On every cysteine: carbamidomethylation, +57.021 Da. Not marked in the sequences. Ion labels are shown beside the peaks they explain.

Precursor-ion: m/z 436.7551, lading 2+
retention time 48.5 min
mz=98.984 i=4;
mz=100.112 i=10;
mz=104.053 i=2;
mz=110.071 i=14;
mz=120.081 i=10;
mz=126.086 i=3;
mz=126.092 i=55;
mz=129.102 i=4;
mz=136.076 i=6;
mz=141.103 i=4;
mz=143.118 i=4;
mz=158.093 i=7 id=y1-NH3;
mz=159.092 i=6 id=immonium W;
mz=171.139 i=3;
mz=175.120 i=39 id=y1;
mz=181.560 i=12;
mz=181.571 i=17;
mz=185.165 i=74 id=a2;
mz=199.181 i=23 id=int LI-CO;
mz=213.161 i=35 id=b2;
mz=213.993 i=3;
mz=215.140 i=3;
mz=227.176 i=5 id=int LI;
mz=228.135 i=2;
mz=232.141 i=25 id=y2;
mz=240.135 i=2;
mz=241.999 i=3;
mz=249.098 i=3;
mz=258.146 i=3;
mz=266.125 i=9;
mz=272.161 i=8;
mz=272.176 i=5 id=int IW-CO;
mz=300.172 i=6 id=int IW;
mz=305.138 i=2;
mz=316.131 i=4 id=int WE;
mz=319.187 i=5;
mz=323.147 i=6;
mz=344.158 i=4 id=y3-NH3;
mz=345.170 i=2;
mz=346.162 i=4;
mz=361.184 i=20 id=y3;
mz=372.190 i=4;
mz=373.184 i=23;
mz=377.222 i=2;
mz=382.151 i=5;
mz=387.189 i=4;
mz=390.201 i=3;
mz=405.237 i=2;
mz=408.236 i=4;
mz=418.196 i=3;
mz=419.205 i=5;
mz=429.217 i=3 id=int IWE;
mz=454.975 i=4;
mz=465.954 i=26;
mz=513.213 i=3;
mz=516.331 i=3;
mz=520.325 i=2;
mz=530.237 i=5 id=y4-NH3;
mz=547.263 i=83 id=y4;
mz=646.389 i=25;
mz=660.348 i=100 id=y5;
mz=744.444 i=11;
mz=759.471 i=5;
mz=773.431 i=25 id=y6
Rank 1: VLIWEGR, probability 0.99
Modified residues: none
Elemental formula: C41H65N11O10
Share of listed intensity explained: 58%
Backbone bonds with an ion: 6 of 6
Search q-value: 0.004
Organism: Saccharomyces cerevisiae
Order not shown by the fragments: none

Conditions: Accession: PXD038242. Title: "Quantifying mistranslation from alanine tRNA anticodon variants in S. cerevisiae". Sample organism: Saccharomyces cerevisiae. Conditions of this sample: material: cells; medium: medium lacking leucine and uracil. The peptides come from proteins digested with trypsin. Acquisition: HCD on Orbitrap Eclipse.